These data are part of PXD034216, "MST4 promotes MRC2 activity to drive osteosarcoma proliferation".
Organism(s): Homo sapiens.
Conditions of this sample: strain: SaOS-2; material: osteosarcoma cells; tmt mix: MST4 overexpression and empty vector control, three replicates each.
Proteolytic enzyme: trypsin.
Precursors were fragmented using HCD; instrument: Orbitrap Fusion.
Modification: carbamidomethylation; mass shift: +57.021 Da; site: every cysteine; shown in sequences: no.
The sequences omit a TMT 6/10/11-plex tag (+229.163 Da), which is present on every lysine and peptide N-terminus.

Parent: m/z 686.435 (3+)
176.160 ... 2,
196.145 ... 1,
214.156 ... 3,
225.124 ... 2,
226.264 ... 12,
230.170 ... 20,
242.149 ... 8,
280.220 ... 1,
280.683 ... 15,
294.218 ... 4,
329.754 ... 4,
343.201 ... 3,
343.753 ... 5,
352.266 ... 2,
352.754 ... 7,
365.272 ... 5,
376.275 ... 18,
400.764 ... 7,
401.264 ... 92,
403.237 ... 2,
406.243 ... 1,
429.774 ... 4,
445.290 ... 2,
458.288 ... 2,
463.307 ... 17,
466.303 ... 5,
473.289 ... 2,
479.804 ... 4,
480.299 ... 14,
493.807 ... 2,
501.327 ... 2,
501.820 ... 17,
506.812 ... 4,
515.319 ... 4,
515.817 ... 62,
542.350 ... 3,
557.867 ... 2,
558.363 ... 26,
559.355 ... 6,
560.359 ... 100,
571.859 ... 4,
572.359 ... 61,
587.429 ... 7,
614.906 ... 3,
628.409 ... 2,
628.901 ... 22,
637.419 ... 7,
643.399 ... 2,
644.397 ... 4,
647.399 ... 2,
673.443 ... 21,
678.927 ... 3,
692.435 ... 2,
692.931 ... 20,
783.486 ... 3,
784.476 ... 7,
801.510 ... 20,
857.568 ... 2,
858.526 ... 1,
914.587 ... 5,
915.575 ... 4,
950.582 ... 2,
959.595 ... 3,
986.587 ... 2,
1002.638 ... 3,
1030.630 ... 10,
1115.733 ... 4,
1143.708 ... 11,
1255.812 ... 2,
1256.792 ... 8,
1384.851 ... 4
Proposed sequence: KVN[Deamidated]GTAIIQLPSK - medium
Peak annotations: 214.156 = internal-IQ-CO | 230.170 = tag ion | 242.149 = internal-IQ | 280.683 = y3++ | 294.218 = b1++ | 343.753 = b2++ | 376.275 = y1 | 401.264 = b3++ | 429.774 = b4++ | 463.307 = y2 | 480.299 = b5++ | 506.812 = b6-H2O++ | 515.817 = b6++ | 542.350 = y3-H2O | 560.359 = y3 | 572.359 = b7++ | 587.429 = b1 | 628.901 = b8++ | 673.443 = y4 | 692.931 = b9++ | 783.486 = y5-H2O | 784.476 = y5-NH3 | 914.587 = y6 | 959.595 = b5 | 1002.638 = a6 | 1030.630 = b6 | 1143.708 = b7 | 1256.792 = b8 | 1384.851 = b9